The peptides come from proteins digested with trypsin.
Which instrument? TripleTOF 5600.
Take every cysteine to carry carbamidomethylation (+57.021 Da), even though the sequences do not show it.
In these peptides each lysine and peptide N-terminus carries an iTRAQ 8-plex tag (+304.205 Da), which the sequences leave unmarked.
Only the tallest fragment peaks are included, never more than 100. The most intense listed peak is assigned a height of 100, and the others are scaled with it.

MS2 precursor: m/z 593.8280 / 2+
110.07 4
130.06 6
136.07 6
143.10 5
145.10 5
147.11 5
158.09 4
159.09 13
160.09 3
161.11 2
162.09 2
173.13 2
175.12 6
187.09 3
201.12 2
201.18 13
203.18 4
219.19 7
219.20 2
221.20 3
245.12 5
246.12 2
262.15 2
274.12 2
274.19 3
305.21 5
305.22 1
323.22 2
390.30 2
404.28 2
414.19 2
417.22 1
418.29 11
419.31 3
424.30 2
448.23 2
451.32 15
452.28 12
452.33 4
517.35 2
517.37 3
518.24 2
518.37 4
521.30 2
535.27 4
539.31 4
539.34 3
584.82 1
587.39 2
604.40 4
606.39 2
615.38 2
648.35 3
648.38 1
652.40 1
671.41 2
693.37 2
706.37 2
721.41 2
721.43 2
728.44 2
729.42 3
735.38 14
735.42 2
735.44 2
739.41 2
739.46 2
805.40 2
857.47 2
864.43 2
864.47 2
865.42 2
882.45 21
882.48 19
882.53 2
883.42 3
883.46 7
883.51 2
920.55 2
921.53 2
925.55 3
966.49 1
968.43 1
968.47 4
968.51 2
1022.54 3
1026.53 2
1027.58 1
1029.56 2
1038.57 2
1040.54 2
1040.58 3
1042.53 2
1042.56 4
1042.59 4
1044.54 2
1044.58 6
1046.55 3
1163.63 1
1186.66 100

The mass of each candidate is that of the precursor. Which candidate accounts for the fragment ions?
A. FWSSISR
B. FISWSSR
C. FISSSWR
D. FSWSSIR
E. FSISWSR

Select E (FSISWSR). Per candidate, the matched b and y ions number 4 for A, 6 for B, 6 for C, 5 for D and 9 for E.

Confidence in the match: secure, 99%
Interpreted peaks: 735.38 y6, 159.09 imm W, 452.28 b1, 175.12 y1, 245.12 y2-17, 539.31 b2, 535.27 y4, 158.09 y1-17, 648.35 y5, 518.24 y4-17, 448.23 y3, 521.30 b2-18, 262.15 y2, 721.41 b4-18, 652.40 b3, 584.82 prec-18^2